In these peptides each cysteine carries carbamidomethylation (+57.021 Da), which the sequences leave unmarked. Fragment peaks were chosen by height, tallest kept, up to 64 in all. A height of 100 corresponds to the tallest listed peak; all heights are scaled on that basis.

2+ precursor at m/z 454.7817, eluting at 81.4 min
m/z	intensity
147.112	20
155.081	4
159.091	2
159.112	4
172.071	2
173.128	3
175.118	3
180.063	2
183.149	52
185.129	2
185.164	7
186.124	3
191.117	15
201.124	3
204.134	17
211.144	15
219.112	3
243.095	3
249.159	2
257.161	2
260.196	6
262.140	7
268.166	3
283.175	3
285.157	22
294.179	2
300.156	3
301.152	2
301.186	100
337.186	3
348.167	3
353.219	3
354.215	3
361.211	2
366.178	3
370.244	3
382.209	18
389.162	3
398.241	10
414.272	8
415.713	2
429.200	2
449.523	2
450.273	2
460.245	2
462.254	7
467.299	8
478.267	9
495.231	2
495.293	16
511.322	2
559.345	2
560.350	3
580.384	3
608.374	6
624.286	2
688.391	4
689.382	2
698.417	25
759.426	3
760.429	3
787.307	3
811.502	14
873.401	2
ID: PLGNILPGK
ID confidence: toss-up
Also possible: PLGNIIPGK (toss-up)
These differ only by I and L, which have the same mass.
Measured neutral mass: 907.549 Da
Explained peaks for the first candidate: y1 at 147.112 | y2 at 204.134 | y3 at 301.186 | y4 at 414.272 | y7 at 698.417 | y8 at 811.502 | b2 at 211.144 | b3 at 268.166 | b4 at 382.209 | b5 at 495.293 | b6 at 608.374 | y2-H2O at 186.124 | y3-H2O at 283.175 | b5-NH3 at 478.267 | a2 at 183.149 | a4 at 354.215 | a5 at 467.299 | a6 at 580.384 | internal PG at 155.081 | internal GN at 172.071 | internal LGN at 285.157 | internal LGNI at 398.241

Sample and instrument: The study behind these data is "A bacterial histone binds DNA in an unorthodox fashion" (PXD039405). Experimental condition: organism: Bdellovibrio bacteriovorus; material: cells; extract: whole cell extract; method: Q Exactive, HCD, 120 min gradient. Digestion enzyme: trypsin. Fragmentation technique: HCD.